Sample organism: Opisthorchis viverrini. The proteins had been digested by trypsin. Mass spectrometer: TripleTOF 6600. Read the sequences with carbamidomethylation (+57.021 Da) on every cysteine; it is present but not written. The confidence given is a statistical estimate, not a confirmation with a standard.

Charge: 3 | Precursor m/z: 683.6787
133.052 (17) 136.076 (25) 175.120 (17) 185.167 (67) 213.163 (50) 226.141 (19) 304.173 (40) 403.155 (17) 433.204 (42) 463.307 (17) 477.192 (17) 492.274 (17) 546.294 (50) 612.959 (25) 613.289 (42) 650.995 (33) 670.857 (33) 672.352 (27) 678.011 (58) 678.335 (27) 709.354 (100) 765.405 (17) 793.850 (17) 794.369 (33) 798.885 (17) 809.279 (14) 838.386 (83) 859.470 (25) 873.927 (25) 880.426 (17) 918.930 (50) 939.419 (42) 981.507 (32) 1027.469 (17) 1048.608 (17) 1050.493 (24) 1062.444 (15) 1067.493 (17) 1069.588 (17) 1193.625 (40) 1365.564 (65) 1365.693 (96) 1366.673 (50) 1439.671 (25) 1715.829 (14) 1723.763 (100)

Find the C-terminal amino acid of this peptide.
Residue: arginine (R).

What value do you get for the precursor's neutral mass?
2048.014 Da; that is (m/z − 1.00728) times 3.

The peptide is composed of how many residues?
It contains 16 residues.

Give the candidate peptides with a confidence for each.
VILHFKEDQTEYLEER (secure, 99%)

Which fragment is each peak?
175.120 -> y1; 433.204 -> y3; 546.294 -> y4; 709.354 -> y5; 838.386 -> y6; 1067.493 -> y8; 1439.671 -> y11; 1723.763 -> y13; 918.930 -> y14^2; 213.163 -> b2; 463.307 -> b4; 670.857 -> b11^2; 1050.493 -> y8-NH3; 1193.625 -> b10-H2O; 185.167 -> a2; 678.011 -> precursor-NH3^3; 136.076 -> imm(Y)

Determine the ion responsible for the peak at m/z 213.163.
The peak at m/z 213.163 comes from b2, that is, the first 2 residues (VI), charge 1+.

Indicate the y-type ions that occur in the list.
y1, y3, y4, y5, y6, y8, y11, y13 and y14.

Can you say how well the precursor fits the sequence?
Expected m/z 683.6811; deviation -3.5 ppm.

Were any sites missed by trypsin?
The enzyme failed to cut after K6, giving a count of 1.